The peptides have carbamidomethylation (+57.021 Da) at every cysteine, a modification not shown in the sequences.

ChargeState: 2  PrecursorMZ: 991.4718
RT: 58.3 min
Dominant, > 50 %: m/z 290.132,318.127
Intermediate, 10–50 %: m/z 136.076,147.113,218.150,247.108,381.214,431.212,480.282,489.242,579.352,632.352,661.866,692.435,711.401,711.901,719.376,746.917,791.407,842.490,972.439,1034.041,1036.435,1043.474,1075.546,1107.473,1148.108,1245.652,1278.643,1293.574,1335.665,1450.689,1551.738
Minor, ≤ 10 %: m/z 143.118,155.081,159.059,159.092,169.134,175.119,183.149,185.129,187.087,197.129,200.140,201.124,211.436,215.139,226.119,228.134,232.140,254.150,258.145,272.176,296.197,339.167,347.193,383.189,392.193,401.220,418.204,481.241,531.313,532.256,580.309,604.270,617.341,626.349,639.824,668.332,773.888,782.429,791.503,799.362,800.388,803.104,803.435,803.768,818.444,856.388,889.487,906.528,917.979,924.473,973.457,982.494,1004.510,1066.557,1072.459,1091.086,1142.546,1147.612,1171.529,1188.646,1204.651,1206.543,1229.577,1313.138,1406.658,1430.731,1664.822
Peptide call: MWITN[Deamidated]GPDCDVLVVYAK (near certain, 99%)
Theoretical neutral mass: 1980.9325 Da
Precursor mass error: -1.8 ppm
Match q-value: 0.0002
Observed mass: 1980.929 Da
Order not shown by the fragments: M1-W2, P7-D8
Peak annotations:
136.08 imm Y
147.11 y1
155.08 int(GP)
159.09 imm W
197.13 int(IT-H2O)
200.14 y2-H2O
201.12 y2-NH3
215.14 int(IT)
218.15 y2
290.13 a2
318.13 b2
381.21 y3
401.22 int(WIT)
431.21 b3
480.28 y4
532.26 b4
579.35 y5
639.82 y11^2
668.33 y12^2
692.44 y6
791.50 y7
906.53 y8
1066.56 y9
1278.64 y11
1335.67 y12
1450.69 y13
1551.74 y14
1664.82 y15

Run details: The sample under study is from Cupriavidus necator H16. Sample details: strain: H16 (DSM 428); genome: GCA_000009285.2; material: whole cells; setting: chemostat steady state; medium: minimal medium, ammonium limitation (fructose carbon source); dilution rate: 0.25 per hour. Proteolytic enzyme: trypsin. Note that the data were acquired on Q Exactive HF with HCD fragmentation.